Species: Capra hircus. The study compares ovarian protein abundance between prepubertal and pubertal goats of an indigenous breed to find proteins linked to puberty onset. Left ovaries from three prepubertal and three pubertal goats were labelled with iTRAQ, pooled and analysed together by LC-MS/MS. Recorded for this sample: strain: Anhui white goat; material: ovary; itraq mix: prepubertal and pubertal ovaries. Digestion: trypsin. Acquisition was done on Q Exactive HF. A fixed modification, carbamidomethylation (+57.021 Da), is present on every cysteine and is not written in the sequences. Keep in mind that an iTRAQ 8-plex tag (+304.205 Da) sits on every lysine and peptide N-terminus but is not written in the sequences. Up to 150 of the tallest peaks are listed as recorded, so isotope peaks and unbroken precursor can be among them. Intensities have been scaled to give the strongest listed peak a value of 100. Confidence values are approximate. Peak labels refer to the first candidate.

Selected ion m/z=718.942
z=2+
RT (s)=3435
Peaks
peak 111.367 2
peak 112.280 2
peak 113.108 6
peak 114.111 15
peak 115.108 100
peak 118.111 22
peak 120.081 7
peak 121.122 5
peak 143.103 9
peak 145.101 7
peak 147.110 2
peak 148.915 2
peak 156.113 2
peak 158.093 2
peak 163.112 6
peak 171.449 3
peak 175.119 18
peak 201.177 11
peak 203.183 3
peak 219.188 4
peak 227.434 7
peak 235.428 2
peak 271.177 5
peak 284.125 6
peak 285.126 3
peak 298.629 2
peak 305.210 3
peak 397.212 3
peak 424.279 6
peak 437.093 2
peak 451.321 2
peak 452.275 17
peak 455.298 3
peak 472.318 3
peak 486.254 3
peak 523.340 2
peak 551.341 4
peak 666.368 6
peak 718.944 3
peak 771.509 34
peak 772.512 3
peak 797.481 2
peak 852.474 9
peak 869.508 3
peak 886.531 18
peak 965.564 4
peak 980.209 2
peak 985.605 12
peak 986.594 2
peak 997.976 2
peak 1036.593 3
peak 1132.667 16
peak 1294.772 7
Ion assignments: y(1)+ +R (175.119); y(4)+ +ALL (472.318); y(7)+ +SVI (771.509); y(8)+ +N[Deamidated] (886.531); y(9)+ +V (985.605); b(1)+ +F (452.275); b(2)+ +V (551.341); b(3)+ +N[Deamidated] (666.368); b(5)+ +SV (852.474); b(6)+ +I (965.564); b(7)+ +A (1036.593); y(1)-NH3+ (158.093); y(2)-NH3+ (271.177); y(4)-NH3+ (455.298); y(8)-NH3+ (869.508); b(8)-NH3+ (1132.667); a(1)+ (424.279); prec++ (718.944); whole tag (305.210); reporter ion (113.108); reporter ion (114.111); reporter ion (115.108); reporter ion (118.111); reporter ion (121.122); y(7)+ M+1 (772.512)
Top hit: FVN[Deamidated]SVIALLR (almost certain, 99%)
PTMs: deamidation on N3; Monoisotopic mass: 1435.8706 Da; Intensity explained: 75%; Backbone bonds with an ion: 7 of 9; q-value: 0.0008; Order not fixed by the main ion series: S4-V5